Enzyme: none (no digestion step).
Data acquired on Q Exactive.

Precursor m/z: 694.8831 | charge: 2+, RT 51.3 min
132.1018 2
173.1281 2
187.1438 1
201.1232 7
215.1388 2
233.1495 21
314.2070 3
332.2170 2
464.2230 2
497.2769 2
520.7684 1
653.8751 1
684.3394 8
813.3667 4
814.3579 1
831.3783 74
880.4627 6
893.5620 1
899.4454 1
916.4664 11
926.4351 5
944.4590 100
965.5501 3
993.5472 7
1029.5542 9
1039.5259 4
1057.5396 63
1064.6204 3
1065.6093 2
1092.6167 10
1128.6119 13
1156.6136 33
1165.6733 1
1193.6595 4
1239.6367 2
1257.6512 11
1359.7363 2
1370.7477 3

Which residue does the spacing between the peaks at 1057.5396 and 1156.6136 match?
The gap equals 99.0740 and corresponds to valine (V), which has a residue mass of 99.0684.

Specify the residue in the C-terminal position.
The residue is leucine or isoleucine (L/I).

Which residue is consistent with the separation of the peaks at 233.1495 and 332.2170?
The gap is 99.0675, which matches valine (V), residue mass 99.0684.

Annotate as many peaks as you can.
132.10: y1; 173.13: VT-28 internal; 201.12: VT internal; 215.14: y2-18; 233.15: y2; 314.21: y3-18; 332.22: y3; 464.22: b9-17(2+); 520.77: b10-17(2+); 684.34: b7; 813.37: b8-18; 814.36: b8-17; 831.38: b8; 880.46: b9-64; 916.47: a9; 926.44: b9-18; 944.46: b9; 993.55: b10-64; 1029.55: a10; 1039.53: b10-18; 1057.54: b10; 1092.62: b11-64; 1128.61: a11; 1156.61: b11; 1193.66: b12-64; 1239.64: b12-18; 1257.65: b12

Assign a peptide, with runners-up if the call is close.
RPNGTSAM(ox)LLVTL
Conf.: firm

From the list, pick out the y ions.
y1, y2 and y3.